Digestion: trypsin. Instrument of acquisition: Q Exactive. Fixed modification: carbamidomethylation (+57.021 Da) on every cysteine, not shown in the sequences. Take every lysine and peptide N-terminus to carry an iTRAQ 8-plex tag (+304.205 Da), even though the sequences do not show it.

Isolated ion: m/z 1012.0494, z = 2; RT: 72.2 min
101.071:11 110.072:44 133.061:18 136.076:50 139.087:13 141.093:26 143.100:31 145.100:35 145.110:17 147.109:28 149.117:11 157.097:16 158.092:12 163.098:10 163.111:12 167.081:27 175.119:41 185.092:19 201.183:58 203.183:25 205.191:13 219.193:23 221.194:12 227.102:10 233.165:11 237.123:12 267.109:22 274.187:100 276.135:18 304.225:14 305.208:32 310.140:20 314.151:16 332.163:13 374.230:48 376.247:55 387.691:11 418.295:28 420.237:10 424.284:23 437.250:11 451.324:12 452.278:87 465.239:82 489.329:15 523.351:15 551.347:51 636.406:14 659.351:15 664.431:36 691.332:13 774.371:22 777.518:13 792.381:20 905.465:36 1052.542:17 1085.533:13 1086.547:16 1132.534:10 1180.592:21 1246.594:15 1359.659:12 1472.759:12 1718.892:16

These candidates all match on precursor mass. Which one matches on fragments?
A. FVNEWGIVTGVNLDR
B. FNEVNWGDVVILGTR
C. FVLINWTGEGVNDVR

C.

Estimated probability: 0.99
Peak annotations:
* 158.092 = y1-NH3
* 175.119 = y1
* 274.187 = y2
* 424.284 = a1
* 452.278 = b1
* 523.351 = a2
* 551.347 = b2
* 659.351 = y6
* 664.431 = b3
* 777.518 = b4
* 1132.534 = y10
* 1246.594 = y11
* 1359.659 = y12
* 1472.759 = y13